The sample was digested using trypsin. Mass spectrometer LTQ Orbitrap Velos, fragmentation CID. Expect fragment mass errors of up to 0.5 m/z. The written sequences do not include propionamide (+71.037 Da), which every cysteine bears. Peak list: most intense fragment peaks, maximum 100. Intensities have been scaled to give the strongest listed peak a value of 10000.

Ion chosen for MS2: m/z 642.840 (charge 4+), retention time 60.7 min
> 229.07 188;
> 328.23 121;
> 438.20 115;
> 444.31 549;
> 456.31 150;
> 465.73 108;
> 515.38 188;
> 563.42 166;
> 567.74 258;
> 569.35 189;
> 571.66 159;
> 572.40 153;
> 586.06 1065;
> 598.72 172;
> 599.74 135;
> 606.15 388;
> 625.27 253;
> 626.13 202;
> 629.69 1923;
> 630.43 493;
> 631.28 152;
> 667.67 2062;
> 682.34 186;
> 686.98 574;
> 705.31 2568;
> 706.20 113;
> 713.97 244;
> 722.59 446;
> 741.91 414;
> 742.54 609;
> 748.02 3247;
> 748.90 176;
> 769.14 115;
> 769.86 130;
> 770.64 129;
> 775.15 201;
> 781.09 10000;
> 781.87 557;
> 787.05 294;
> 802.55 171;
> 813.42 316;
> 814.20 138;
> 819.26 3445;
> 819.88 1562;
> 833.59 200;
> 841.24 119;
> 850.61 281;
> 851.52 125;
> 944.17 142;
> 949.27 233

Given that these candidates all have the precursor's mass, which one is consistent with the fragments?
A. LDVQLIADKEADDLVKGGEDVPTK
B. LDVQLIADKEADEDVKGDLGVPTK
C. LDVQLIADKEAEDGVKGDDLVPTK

Option A, LDVQLIADKEADDLVKGGEDVPTK.

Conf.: 99%
Ion assignments:
444.31: y4+
686.98: y13++
722.59: y14++
787.05: y15++
567.74: y16+++
606.15: y17+++
667.67: y19+++
748.02: y21+++
781.09: y22+++
819.26: y23+++
819.88: b15++
850.61: b8-H2O+
629.69: y12++ or y18+++
851.52: b8-H2O+ isotope